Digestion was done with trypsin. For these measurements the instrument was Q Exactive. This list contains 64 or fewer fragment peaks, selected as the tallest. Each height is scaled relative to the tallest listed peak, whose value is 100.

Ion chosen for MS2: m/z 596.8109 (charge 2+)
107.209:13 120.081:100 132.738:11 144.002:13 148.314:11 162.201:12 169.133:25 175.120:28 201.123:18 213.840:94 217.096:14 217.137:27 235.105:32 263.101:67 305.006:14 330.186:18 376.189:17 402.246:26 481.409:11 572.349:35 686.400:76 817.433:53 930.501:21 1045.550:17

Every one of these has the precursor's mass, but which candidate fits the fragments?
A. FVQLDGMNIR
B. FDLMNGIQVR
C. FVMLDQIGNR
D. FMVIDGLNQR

Candidate B.

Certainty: 99%
Assignments:
immonium F	120.081
y6	686.400
b2	263.101
y7	817.433
y5	572.349
a2	235.105
y1	175.120
y3	402.246
y8	930.501
y9	1045.550
b3	376.189